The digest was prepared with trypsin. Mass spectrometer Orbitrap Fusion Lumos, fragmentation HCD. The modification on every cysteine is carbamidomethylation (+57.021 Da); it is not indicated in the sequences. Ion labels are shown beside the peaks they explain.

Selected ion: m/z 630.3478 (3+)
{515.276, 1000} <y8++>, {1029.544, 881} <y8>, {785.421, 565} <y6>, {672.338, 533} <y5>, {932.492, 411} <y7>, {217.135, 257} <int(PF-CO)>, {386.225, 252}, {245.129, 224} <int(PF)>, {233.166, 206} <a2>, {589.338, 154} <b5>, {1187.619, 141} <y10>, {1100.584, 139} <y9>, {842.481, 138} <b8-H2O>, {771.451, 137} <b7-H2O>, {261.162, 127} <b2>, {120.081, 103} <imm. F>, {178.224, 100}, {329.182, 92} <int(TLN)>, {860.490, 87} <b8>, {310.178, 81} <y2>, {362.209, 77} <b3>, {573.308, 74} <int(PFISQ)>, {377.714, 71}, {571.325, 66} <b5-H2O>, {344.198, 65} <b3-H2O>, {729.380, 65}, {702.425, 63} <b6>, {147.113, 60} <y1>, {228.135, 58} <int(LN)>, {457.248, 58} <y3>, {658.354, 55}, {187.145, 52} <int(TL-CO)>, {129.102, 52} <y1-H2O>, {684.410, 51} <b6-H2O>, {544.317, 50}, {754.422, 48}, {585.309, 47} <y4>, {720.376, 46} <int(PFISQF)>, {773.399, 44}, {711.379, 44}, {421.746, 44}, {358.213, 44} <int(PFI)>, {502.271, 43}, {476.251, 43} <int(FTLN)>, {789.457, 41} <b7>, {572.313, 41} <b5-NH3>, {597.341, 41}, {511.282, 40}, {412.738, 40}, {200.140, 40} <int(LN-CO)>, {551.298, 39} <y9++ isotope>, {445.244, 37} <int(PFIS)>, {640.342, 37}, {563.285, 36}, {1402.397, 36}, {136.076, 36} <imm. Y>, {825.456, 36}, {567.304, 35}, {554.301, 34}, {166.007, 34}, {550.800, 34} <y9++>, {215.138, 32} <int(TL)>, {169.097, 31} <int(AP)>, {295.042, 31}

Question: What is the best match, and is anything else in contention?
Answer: IFTLNLSAPFISQFYK
P(correct): 98%
Could also be: n/a

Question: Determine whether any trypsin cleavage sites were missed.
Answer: No site was missed.

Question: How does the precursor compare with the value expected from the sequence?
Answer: With a calculated m/z of 630.3451, the error comes to +4.3 ppm.

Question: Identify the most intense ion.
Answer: What appears at m/z 515.276 is y8++, namely the last 8 residues (PFISQFYK), charge 2+.

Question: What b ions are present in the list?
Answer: b2, b3, b5, b6, b7 and b8.